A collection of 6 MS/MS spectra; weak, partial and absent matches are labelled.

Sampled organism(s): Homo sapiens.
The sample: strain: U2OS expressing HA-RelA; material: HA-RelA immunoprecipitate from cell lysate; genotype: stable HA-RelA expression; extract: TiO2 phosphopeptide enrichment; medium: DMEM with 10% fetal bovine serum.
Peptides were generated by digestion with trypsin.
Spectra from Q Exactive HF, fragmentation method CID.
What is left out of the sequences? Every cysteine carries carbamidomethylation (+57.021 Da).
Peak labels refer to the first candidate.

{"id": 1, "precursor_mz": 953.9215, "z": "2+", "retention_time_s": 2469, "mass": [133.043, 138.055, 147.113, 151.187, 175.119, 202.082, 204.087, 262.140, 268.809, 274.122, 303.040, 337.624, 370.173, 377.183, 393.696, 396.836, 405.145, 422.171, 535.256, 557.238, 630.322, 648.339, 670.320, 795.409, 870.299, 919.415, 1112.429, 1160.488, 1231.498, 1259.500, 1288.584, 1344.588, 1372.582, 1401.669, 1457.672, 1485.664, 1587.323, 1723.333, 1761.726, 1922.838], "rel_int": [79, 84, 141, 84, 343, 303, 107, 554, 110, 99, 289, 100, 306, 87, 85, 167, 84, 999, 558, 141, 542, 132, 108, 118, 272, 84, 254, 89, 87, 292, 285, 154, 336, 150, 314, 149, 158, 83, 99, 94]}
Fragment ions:
147.113: y1 +K
262.140: y2 +D
422.171: y3 +C
535.256: y4 +L
648.339: y5 +L
795.409: y6 +F
1288.584: y11
1401.669: y12 +L
202.082: b2 +NS
870.299: b9
1112.429: b11 +EI
1259.500: b12 +F
1372.582: b13 +L
1485.664: b14 +L
405.145: y3-NH3
1231.498: a12
1344.588: a13
1457.672: a14
274.122: int. CL
133.043: imm. C(cam)
Plausible peptides: {"NSGSCLGGDEIFLLCDK with a sodium ion in place of a proton (+21.982 Da); the site is not settled": "strong"}
Precursor neutral mass: 1905.828 Da

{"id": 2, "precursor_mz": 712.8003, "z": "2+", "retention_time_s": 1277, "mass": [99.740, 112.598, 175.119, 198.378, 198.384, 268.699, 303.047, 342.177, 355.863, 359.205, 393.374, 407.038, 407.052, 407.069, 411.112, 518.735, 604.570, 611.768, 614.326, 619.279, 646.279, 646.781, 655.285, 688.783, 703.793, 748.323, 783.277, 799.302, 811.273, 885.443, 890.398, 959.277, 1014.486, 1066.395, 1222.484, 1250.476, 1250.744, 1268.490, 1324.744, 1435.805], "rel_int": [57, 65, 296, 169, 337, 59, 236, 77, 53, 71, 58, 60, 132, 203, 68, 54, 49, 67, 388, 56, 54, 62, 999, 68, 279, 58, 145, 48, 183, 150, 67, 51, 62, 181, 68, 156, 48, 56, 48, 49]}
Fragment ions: no ion series assigned
Plausible peptides: no peptide assigned
Precursor neutral mass: 1423.586 Da

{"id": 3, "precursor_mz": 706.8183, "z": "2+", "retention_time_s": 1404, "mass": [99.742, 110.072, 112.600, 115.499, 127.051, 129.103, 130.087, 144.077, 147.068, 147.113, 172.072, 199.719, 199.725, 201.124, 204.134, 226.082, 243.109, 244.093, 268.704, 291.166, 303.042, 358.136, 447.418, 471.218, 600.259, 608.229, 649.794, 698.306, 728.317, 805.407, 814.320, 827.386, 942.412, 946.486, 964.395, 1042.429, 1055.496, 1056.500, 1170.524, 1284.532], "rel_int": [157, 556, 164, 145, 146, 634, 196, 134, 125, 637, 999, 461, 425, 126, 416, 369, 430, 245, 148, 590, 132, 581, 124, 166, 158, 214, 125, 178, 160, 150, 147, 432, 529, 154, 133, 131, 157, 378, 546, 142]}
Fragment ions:
147.113: y1 +K
204.134: y2 +G
291.166: y3 +S
600.259: y6 +E[Cation:Na]GT
728.317: y7 +Q
827.386: y8 +V
942.412: y9 +D
1055.496: y10 +I
1170.524: y11 +D
649.794: y13^2 +GA
172.072: b2 +NG
243.109: b3 +A
358.136: b4 +D
471.218: b5 +I
964.395: b9
129.103: y1-H2O
130.087: y1-NH3
226.082: b3-NH3
144.077: a2
698.306: precursor-NH3^2
244.093: int. GAD
Plausible peptides: {"NGADIDVQEGTSGK with a sodium ion in place of a proton (+21.982 Da); the site is not settled": "strong"}
Precursor neutral mass: 1411.622 Da

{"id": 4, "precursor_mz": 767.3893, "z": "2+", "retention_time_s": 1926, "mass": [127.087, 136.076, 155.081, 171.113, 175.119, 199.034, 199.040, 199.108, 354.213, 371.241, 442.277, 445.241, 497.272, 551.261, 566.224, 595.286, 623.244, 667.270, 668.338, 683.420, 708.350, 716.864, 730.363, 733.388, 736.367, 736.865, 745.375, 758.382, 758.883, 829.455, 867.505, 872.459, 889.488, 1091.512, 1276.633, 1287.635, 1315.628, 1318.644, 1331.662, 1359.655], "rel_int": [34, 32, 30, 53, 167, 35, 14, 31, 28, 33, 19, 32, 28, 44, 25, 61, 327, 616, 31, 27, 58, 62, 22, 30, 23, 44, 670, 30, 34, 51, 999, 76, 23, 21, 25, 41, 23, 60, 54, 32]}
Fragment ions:
175.119: y1 +R
371.241: y3 +PV
442.277: y4 +A
683.420: y6 +LQ
867.505: y8 +PS
668.338: y12^2
716.864: y13^2 +P
199.108: b2 +TP
667.270: b6
1359.655: b13
354.213: y3-NH3
1318.644: y12-NH3
708.350: y13-NH3^2
171.113: a2
1331.662: a13
758.382: precursor-H2O^2
497.272: int. PSLQA
566.224: int. PPYAD[Cation:Na]
136.076: imm. Y
758.883: precursor-H2O^2+i
Plausible peptides: {"TPPYADPSLQAPVR + a sodium ion in place of a proton (+21.982 Da) (site open)": "strong"}
Precursor neutral mass: 1532.764 Da

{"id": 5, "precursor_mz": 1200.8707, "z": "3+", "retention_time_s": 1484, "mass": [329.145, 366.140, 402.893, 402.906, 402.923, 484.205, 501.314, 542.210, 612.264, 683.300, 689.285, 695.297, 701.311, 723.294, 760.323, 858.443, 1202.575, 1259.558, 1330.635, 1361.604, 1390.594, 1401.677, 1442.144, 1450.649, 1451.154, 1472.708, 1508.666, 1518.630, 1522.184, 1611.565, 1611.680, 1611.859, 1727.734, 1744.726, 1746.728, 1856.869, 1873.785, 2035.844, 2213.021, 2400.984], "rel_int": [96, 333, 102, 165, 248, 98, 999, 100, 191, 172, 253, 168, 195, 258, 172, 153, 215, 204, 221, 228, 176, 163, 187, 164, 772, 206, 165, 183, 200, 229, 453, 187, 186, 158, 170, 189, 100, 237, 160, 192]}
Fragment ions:
501.314: y4
858.443: y7 +NQD
1202.575: y10 +SQE
1330.635: y11 +Q
1401.677: y12 +A
1472.708: y13 +A
1856.869: y17
1450.649: y27^2
329.145: b3 +AQE
701.311: b7
1518.630: b15
1744.726: b17 +PE
1727.734: b33^2
1442.144: y27-NH3^2
542.210: b5-NH3
612.264: b6-H2O
683.300: b7-H2O
Plausible peptides: {"AQETEAAPSQAPADEPEPESAAAQSQENQDTRPK plus a sodium ion in place of a proton (+21.982 Da), site not determined": "weak"}
Precursor neutral mass: 3599.590 Da

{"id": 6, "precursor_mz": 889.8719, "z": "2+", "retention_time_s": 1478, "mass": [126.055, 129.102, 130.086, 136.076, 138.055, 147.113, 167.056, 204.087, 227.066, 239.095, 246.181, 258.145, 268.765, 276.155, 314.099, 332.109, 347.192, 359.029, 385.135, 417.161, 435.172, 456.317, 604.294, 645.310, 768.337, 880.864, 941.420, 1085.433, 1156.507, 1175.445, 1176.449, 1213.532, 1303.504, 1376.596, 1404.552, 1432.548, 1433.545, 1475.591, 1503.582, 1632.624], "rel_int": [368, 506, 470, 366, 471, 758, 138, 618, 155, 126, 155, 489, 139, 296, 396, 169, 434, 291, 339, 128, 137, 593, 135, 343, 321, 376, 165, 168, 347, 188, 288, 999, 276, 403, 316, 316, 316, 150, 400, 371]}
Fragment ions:
147.113: y1 +K
276.155: y2 +E
347.192: y3 +A
604.294: y5 +QE
941.420: y8 +SVE[Cation:Na]
1156.507: y10 +SQ
1213.532: y11 +G
1376.596: y12 +Y
332.109: b3 +EDS
1175.445: b11
1303.504: b12 +Q
1432.548: b13 +E
1503.582: b14 +A
1632.624: b15 +E
129.102: y1-H2O
130.086: y1-NH3
258.145: y2-H2O
227.066: b2-H2O
314.099: b3-H2O
385.135: b4-H2O
1404.552: a13
1475.591: a14
880.864: precursor-H2O^2
136.076: imm. Y
1433.545: b13+i
Plausible peptides: {"EDSAYGSQSVEQEAEK plus a sodium ion in place of a proton (+21.982 Da), site not determined": "strong"}
Precursor neutral mass: 1777.729 Da